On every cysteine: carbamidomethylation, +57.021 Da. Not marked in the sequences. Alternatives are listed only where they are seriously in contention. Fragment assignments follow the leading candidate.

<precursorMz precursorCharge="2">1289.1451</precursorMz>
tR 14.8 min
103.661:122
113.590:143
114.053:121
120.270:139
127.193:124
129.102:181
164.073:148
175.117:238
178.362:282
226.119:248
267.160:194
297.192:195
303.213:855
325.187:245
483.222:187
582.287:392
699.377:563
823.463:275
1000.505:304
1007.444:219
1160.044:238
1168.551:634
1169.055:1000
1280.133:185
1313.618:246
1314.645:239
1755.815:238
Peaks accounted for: 175.117 is y1; 226.119 is int. PGA; 303.213 is y2; 325.187 is int. PGAV; 699.377 is y6; 823.463 is b9; 1000.505 is y9; 1160.044 is y23-NH3²⁺; 1168.551 is y23²⁺; 1169.055 is y23²⁺ iso1; 1280.133 is parent-H2O²⁺; 1313.618 is y12
Candidate peptides:
1. LKPGAVAGEPTQDTPDATEPSPDKR [90%]
Calculated mass: 2576.2718 Da
Matched intensity: 63%
Bond coverage: 7 of 24
Measured neutral mass: 2576.276 Da
Residues the ladder does not order: L1-K2, P3-E9, P10-D13, T14-D16, A17-E19, P20-D23

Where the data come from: Material from Vibrio cholerae O1 biovar El Tor str. N16961 was analysed. Sample conditions: strain: N16961; material: membrane fraction; fraction: gel band 10. Proteolysis was carried out with trypsin. Instrument for these spectra: Orbitrap Fusion Lumos.